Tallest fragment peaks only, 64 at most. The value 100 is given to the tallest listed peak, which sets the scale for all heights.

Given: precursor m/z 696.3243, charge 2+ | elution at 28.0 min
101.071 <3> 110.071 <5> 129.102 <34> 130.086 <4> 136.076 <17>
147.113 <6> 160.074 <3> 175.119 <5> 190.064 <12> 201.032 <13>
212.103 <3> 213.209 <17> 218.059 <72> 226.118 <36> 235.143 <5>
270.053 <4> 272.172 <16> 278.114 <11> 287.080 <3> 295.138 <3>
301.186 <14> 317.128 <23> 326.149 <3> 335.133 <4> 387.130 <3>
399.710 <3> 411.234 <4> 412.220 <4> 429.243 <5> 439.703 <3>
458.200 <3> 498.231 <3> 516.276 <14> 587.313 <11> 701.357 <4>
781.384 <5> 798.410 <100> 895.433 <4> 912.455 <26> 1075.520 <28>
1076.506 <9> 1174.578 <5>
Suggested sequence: GC[+57.0215]VYNPNASQGPK
P(correct): 0.99
Modifications: carbamidomethylation on C2; Formula: C58H90N18O20S; Calculated mass: 1390.6299 Da; Precursor error: +2.9 ppm; Intensity explained: 75%; Backbone bonds with an ion: 10 of 12; Observed mass: 1390.634 Da; Order not fixed by the main ion series: G1-C2, G11-P12
Peak assignments: 101.071 -> Q immonium, 129.102 -> y1-H2O, 130.086 -> y1-NH3, 136.076 -> Y immonium, 147.113 -> y1, 190.064 -> a2, 212.103 -> int. NP, 218.059 -> b2, 278.114 -> int. YN, 301.186 -> y3, 317.128 -> b3, 399.710 -> y8²⁺, 411.234 -> y4-H2O, 412.220 -> y4-NH3, 429.243 -> y4, 498.231 -> int. PNASQ, 516.276 -> y5, 587.313 -> y6, 701.357 -> y7, 781.384 -> y8-NH3, 798.410 -> y8, 895.433 -> y9-NH3, 912.455 -> y9, 1075.520 -> y10, 1174.578 -> y11

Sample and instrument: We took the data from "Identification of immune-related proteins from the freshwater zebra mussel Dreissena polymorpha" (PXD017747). This one is from Dreissena polymorpha. Peptides were generated by digestion with trypsin. Measured on Q Exactive HF.